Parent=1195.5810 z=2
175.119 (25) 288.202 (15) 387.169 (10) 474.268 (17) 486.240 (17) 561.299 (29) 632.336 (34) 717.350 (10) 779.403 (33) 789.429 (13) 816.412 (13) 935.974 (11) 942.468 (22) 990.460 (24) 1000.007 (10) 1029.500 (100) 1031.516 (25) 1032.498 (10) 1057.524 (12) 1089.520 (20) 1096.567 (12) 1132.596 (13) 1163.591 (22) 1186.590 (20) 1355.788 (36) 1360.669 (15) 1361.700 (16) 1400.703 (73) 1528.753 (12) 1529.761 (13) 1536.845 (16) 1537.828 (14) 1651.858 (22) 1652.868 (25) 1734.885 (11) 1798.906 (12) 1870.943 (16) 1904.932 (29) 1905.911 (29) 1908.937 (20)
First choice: RMPSAVGYQPTLGTDVGDLQER - 85%
Mods: none | Formula: C101H164N30O35S | Bond coverage: 7 of 21 | Protein: ATP synthase subunit beta (atpD, P26527) | Position in protein: 281-302 | Protein's organism: Synechocystis sp. | Specificity: one end was not made by the enzyme | Residues the ladder does not order: R1-Y8, P10-L12, T14-D15, G17-E21
Annotation: 1400.70: y13; 175.12: y1; 1089.52: y10; 1186.59: parent-H2O(2+); 1529.76: y14 iso1; 816.41: y7; 1528.75: y14; 387.17: MPSA internal; 717.35: y6; 1032.50: y9

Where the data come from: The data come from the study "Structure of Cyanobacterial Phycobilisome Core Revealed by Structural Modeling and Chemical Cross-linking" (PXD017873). Origin (species): Synechocystis sp. PCC 6803 substr. GT-S. Experimental condition: treatment: BS3 chemical cross-linking. Proteins were cut into peptides with trypsin. Which instrument? Q Exactive HF.